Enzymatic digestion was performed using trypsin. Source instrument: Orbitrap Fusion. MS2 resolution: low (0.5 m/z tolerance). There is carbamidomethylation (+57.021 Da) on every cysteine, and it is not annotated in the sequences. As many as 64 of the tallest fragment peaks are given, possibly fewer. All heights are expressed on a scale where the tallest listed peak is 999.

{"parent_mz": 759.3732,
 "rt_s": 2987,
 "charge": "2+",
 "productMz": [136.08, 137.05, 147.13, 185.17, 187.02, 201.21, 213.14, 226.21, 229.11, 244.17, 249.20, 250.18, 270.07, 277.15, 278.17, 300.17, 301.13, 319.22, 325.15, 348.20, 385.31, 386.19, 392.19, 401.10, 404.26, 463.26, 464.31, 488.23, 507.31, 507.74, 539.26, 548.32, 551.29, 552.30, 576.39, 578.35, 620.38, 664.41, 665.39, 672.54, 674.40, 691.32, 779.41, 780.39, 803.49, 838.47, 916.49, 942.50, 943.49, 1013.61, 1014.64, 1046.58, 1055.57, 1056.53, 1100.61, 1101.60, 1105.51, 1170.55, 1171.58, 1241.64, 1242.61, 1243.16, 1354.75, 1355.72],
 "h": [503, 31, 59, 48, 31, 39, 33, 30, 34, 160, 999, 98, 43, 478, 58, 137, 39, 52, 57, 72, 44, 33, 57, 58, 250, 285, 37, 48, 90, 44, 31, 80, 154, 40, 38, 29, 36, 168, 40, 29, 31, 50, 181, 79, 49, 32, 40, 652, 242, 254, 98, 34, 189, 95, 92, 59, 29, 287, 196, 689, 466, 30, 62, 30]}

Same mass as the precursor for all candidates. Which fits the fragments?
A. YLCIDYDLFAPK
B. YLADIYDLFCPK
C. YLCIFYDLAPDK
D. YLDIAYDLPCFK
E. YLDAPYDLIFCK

YLADIYDLFCPK, option B.

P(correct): 0.99
Labelled peaks: y1 = 147.13 | y2 = 244.17 | y3 = 404.26 | y4 = 551.29 | y5 = 664.41 | y6 = 779.41 | y7 = 942.50 | y8 = 1055.57 | y9 = 1170.55 | y10 = 1241.64 | y11 = 1354.75 | b2 = 277.15 | b3 = 348.20 | b4 = 463.26 | b5 = 576.39 | y2-H2O = 226.21 | a2 = 249.20 | a5 = 548.32 | b4 isotope = 464.31 | y4 isotope = 552.30 | y5 isotope = 665.39 | y6 isotope = 780.39 | y7 isotope = 943.49 | y8 isotope = 1056.53 | y9 isotope = 1171.58 | y10 isotope = 1242.61 | y11 isotope = 1355.72